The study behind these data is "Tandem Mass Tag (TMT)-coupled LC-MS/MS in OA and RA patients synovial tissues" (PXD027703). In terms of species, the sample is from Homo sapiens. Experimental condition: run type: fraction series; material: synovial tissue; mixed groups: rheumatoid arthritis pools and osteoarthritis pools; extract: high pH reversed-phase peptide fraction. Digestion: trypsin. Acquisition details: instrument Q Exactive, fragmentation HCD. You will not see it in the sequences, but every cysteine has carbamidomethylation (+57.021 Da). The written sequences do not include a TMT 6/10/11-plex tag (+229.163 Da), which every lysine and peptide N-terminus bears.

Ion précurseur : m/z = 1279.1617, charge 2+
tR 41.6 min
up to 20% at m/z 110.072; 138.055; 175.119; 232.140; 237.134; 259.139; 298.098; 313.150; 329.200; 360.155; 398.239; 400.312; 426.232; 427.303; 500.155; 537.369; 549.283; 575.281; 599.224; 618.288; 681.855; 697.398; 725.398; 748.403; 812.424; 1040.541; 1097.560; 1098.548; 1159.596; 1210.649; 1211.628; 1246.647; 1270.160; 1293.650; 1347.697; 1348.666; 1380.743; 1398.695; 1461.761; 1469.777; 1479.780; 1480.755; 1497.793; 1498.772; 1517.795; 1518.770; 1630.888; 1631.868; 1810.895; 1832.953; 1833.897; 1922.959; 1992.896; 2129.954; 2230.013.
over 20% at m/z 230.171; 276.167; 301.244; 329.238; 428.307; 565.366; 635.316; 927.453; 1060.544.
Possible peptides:
1) VVHCSDLGLTSVPTNIPFDTR	probable
Calculated monoisotopic mass: 2556.3209 Da
Intensity explained: 83%
Cleavages seen: 15 of 20
Source protein: Asporin (ASPN, Q9BXN1)
Location: 85-105
Organism: Homo sapiens
Residues the ladder does not order: S11-V12, P13-N15, P17-D19
Peak labels:
175.119: y1
276.167: y2
635.316: y5
748.403: y6
1060.544: y9
1246.647: y11
1347.697: y12
1517.795: y14
1630.888: y15
1832.953: y17
329.238: b1
428.307: b2
565.366: b3
725.398: b4
812.424: b5
927.453: b6
1040.541: b7
1097.560: b8
1210.649: b9
1497.793: b12
259.139: y2-NH3
618.288: y5-NH3
1479.780: b12-H2O
301.244: a1
400.312: a2
537.369: a3
697.398: a4
1270.160: parent-H2O 2+
237.134: int(VH)
298.098: int(HC)
313.150: int(PTN)
360.155: int(PFD)
426.232: int(PTNI)
500.155: int(HCSD)
110.072: imm(H)
230.171: intact tag